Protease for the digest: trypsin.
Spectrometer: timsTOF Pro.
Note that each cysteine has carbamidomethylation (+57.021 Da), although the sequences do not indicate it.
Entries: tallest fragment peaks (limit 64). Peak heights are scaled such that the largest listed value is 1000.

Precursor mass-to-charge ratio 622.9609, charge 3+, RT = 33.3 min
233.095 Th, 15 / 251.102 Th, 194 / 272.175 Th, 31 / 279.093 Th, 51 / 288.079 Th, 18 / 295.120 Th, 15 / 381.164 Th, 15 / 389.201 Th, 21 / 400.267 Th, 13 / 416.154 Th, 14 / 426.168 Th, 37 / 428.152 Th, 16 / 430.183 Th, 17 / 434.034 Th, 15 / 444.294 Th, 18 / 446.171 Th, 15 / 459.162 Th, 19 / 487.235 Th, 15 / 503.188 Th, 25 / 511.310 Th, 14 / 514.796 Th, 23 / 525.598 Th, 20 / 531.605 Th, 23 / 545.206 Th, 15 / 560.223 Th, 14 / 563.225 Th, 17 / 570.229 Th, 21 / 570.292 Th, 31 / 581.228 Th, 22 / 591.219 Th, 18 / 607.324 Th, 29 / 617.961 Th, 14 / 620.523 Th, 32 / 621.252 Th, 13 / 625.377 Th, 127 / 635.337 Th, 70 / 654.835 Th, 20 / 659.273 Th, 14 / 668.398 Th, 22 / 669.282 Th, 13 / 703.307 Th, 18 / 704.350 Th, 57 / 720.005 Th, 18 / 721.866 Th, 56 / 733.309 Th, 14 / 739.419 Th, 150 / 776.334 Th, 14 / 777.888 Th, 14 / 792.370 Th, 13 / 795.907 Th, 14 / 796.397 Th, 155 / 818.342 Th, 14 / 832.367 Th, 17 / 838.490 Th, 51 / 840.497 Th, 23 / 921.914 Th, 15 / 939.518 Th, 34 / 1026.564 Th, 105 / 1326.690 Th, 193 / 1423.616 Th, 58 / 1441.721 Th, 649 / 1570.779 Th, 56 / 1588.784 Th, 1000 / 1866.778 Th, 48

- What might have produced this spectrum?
  DYFN[Deamidated]GGWSTVNPQKPR
How sure: 95%

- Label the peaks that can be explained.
  y2 at 272.18, y3 at 400.27, y5 at 625.38, y6 at 739.42, y7 at 838.49, y9 at 1026.56, y11²⁺ at 635.34, y12 at 1326.69, y13 at 1441.72, y14 at 1588.78, b2 at 279.09, b3 at 426.17, y12-H2O²⁺ at 654.84, y14-H2O at 1570.78, a2 at 251.10, N[Deamidated]GGW internal at 416.15

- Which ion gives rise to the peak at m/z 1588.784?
  m/z 1588.784, ion y14, the last 14 residues (FNGGWSTVNPQKPR), charge 1+.

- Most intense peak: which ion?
  The peak at m/z 1588.784 comes from y14, that is, the last 14 residues (FNGGWSTVNPQKPR), charge 1+.

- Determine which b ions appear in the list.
  b2 and b3.

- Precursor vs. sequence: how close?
  Taking 622.9638 as the calculated m/z, the error equals -4.7 ppm.